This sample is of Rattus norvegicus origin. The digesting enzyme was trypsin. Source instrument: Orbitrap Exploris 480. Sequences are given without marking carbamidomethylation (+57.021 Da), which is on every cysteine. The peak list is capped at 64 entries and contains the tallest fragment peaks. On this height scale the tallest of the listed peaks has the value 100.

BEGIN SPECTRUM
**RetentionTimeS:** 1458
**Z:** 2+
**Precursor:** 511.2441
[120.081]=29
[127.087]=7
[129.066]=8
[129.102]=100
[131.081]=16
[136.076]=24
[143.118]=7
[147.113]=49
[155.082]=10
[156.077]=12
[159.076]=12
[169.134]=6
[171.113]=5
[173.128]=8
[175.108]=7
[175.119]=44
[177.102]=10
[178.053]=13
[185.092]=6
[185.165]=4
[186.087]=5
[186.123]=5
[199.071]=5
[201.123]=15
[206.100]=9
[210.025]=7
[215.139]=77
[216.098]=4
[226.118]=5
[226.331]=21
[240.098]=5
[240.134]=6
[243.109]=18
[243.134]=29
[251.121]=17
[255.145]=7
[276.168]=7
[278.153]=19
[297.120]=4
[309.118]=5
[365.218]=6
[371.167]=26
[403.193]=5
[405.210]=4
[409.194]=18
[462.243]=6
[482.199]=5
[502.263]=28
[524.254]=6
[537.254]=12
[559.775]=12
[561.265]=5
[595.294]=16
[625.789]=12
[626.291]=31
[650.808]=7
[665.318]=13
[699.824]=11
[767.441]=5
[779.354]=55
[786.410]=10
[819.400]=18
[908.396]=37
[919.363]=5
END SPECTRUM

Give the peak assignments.
147.113 = y1, 278.153 = y2, 409.194 = y3, 537.254 = y4, 779.354 = y6, 908.396 = y7, 243.134 = b2, 129.102 = y1-H2O, 215.139 = a2, 371.167 = NQQ internal

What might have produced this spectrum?
1. LENQQMMK - 99%

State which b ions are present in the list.
b2.

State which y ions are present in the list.
y1, y2, y3, y4, y6 and y7.

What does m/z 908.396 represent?
Peak m/z 908.396 -> y7: the last 7 residues (ENQQMMK), charge 1+.